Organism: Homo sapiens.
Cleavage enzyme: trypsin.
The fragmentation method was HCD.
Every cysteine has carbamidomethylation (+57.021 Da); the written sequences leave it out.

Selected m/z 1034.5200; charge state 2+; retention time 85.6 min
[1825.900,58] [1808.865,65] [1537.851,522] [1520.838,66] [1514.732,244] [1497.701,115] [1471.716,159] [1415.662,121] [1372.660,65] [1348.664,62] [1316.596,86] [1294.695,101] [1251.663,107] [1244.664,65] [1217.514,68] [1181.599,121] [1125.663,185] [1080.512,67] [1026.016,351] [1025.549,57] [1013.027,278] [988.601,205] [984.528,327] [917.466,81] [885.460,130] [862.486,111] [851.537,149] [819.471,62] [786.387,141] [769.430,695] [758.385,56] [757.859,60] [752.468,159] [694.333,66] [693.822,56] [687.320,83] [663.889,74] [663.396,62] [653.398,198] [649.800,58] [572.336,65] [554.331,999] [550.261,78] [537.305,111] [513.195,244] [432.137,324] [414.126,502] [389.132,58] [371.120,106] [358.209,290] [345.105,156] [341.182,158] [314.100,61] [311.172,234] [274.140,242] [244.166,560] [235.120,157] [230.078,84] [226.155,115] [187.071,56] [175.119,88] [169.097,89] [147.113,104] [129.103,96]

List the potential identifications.
(+43.01)-GEDSVPDTVHHVVVPVNPK
Estimated probability: 90%

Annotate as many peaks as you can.
* 147.113 = y1+
* 244.166 = y2+
* 358.209 = y3+
* 554.331 = y5+
* 653.398 = y6+
* 752.468 = y7+
* 851.537 = y8+
* 988.601 = y9+
* 1125.663 = y10+
* 663.396 = y12++
* 1537.851 = y14+
* 769.430 = y14++
* 862.486 = y16++
* 230.078 = b2+
* 345.105 = b3+
* 432.137 = b4+
* 1217.514 = b11+
* 1316.596 = b12+
* 1415.662 = b13+
* 1514.732 = b14+
* 757.859 = b14++
* 129.103 = y1-H2O+
* 226.155 = y2-H2O+
* 341.182 = y3-NH3+
* 537.305 = y5-NH3+
* 1520.838 = y14-NH3+
* 414.126 = b4-H2O+
* 513.195 = b5-H2O+
* 649.800 = b12-H2O++
* 1026.016 = p-NH3++
* 311.172 = int. PVN
* 550.261 = int. PDTVH
* 687.320 = int. PDTVHH

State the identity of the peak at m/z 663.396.
The ion y12++ accounts for m/z 663.396: the last 12 residues (TVHHVVVPVNPK), charge 2+.

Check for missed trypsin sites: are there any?
No.